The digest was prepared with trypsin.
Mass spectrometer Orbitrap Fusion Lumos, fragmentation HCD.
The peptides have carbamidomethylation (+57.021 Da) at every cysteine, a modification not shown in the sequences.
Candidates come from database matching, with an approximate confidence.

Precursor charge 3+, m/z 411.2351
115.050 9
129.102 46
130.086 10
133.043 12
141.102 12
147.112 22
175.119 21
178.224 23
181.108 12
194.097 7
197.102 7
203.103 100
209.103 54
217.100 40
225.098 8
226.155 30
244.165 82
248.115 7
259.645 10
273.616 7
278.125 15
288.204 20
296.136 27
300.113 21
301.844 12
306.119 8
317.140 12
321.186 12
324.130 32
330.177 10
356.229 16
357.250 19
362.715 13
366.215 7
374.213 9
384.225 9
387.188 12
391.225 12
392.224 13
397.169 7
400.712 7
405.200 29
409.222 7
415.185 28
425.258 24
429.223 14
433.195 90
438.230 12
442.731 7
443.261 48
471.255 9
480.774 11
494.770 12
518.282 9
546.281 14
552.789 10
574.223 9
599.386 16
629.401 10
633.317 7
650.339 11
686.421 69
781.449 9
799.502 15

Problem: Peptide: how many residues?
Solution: It contains 10 residues.

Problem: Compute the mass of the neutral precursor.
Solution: 1230.683 Da, found by subtracting 1.00728 from the m/z and multiplying the difference by 3.

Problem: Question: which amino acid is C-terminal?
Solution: The residue is lysine (K).

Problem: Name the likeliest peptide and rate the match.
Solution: HASHISK[+114.0429]LPK (99%)

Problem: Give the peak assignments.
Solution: y1-H2O = 129.102; y1-NH3 = 130.086; y1 = 147.112; a2 = 181.108; internal SH-CO = 197.102; b2 = 209.103; b4^2 = 217.100; internal SH = 225.098; y2-H2O = 226.155; y2 = 244.165; b3-H2O = 278.125; b3 = 296.136; internal SK[+114.0429] = 330.177; internal K[+114.0429]L = 356.229; y3 = 357.250; a4 = 405.200; internal ASHI = 409.222; b4-H2O = 415.185; b7-H2O^2 = 429.223; b4 = 433.195; b7^2 = 438.230; internal ISK[+114.0429] = 443.261; b8^2 = 494.770; a5 = 518.282; b5 = 546.281; y4 = 599.386; b6 = 633.317; y5 = 686.421; y6 = 799.502

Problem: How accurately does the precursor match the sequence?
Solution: The theoretical value, m/z 411.2350, yields a relative error of +0.1 ppm.

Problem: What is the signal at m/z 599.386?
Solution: The ion y4 accounts for m/z 599.386: the last 4 residues (KLPK), charge 1+.